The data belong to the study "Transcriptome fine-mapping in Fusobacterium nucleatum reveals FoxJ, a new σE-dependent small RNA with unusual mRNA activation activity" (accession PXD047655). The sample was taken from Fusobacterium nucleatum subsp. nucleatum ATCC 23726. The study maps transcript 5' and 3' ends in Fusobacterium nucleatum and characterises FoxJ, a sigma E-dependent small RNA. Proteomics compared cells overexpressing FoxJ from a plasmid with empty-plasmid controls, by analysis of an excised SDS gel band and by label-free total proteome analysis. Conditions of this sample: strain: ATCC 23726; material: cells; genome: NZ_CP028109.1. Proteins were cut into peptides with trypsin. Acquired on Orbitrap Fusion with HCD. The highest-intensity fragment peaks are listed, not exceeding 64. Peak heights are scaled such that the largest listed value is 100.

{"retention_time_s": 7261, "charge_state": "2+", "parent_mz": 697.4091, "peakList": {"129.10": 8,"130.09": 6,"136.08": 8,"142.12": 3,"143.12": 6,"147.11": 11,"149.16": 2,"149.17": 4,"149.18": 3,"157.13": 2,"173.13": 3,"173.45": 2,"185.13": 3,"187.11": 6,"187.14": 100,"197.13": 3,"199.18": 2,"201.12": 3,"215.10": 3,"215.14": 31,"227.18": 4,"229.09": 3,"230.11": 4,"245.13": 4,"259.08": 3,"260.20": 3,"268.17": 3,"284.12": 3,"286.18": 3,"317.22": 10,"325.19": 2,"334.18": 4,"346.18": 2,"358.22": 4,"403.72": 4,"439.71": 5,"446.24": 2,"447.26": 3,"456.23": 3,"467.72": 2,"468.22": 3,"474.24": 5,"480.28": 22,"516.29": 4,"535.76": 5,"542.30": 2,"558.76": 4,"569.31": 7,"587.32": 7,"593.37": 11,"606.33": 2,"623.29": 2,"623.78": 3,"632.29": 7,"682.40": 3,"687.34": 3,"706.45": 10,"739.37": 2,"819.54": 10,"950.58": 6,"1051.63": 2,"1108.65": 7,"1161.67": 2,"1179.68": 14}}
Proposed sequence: TLAGTMLLIYGIK [0.99]
Precursor mass error: -1.0 ppm
Source protein: Uncharacterized protein (HMPREF0397_1121, D5RD36)
Position in protein: 126-138
Protein's organism: Fusobacterium nucleatum
Neutral mass: 1392.804 Da
Explained peaks:
129.10,y1-H2O
130.09,y1-NH3
136.08,imm Y
147.11,y1
157.13,internal LA-CO
185.13,internal LA
187.14,a2
197.13,b2-H2O
199.18,internal LL-CO
215.14,b2
227.18,internal LL
230.11,internal AGT
245.13,internal ML
260.20,y2
268.17,b3-H2O
286.18,b3
317.22,y3
325.19,b4-H2O
334.18,internal IYG
346.18,internal TML
358.22,internal MLL
447.26,internal LIYG
480.28,y4
593.37,y5
706.45,y6
819.54,y7
950.58,y8
1051.63,y9
1108.65,y10
1161.67,y11-H2O
1179.68,y11